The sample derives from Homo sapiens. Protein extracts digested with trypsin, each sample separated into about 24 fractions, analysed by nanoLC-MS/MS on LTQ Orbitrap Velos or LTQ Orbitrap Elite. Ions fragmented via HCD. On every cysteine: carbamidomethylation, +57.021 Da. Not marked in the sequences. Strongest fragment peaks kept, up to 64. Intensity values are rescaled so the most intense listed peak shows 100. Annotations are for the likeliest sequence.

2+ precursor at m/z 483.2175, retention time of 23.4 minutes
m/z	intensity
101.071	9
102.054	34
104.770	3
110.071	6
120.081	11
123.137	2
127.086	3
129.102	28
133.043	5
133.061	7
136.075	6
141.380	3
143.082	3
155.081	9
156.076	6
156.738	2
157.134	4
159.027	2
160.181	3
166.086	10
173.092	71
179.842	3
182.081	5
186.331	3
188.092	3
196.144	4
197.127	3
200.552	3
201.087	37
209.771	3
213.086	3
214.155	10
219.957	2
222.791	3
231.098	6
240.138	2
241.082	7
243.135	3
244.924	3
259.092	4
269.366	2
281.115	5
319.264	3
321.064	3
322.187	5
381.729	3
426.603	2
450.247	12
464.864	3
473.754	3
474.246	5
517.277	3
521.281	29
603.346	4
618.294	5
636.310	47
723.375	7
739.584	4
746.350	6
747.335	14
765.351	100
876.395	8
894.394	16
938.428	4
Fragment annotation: 101.071 is imm(Q), 102.054 is imm(E), 120.081 is imm(F), 166.086 is y1, 173.092 is a2, 201.087 is b2, 231.098 is int EE-CO, 241.082 is int EE-H2O, 259.092 is int EE, 322.187 is y2, 450.247 is y3, 521.281 is y4, 618.294 is y5-H2O, 636.310 is y5, 747.335 is y6-H2O, 765.351 is y6, 894.394 is y7
Likeliest peptide: AEEDAQRF (prob. 0.99)
Modifications: none
Calculated monoisotopic mass: 964.4250 Da
Precursor error: -4.7 ppm
From protein: Plectin (PLEC, Q15149)
Taxon: Homo sapiens
Precursor neutral mass: 964.420 Da